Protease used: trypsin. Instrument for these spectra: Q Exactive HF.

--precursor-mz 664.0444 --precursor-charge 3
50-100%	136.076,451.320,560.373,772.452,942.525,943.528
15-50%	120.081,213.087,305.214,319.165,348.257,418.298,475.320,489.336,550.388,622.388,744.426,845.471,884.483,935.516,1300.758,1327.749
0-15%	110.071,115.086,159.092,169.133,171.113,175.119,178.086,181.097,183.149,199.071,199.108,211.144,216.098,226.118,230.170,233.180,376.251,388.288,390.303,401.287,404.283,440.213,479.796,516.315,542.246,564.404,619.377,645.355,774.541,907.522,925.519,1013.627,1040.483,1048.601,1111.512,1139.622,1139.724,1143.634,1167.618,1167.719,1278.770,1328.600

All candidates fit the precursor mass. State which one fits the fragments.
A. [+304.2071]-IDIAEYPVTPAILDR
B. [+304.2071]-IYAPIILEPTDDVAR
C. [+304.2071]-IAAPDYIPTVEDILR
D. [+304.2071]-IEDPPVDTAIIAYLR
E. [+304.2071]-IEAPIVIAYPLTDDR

Choose C, [+304.2071]-IAAPDYIPTVEDILR. Matched b and y ions: 3 for A, 2 for B, 13 for C, 2 for D and 3 for E.

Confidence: confident
Peak identities: 136.076 imm(Y), 171.113 int PT-CO, 175.119 y1, 181.097 int PT-H2O, 183.149 int IP-CO, 199.108 int PT, 211.144 int IP, 213.087 int PD, 305.214 intact tag, 390.303 a1, 401.287 y3, 418.298 b1, 489.336 b2, 516.315 y4, 542.246 int PTVED, 560.373 b3, 645.355 y5, 744.426 y6, 772.452 b5, 845.471 y7, 907.522 a6, 935.516 b6, 942.525 y8, 1048.601 b7, 1327.749 b10-H2O